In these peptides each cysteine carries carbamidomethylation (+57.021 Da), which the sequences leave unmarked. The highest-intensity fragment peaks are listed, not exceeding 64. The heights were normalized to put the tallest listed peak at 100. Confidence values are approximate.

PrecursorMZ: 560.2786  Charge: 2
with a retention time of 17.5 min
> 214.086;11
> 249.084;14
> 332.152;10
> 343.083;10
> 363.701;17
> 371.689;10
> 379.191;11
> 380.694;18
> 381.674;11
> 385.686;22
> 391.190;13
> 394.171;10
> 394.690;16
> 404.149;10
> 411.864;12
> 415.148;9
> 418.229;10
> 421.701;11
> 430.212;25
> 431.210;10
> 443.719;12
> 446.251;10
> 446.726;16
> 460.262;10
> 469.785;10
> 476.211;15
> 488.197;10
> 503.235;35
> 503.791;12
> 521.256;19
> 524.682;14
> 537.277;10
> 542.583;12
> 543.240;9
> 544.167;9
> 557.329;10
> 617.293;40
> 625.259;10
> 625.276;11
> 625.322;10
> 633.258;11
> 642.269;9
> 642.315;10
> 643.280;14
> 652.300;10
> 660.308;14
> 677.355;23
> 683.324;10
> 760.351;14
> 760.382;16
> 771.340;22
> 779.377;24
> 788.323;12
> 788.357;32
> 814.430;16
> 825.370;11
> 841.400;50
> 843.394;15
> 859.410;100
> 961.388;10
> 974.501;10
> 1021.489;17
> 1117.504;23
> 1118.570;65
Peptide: no confident match

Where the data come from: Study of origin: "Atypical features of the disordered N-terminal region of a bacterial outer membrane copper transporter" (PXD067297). Source species: Caulobacter vibrioides NA1000. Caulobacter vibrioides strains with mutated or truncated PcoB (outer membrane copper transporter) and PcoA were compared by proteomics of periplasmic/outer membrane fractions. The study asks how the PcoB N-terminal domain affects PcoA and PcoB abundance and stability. Sample conditions: strain: NA1000; medium: PYE. Proteolysis was carried out with trypsin. Spectrometer: timsTOF Pro.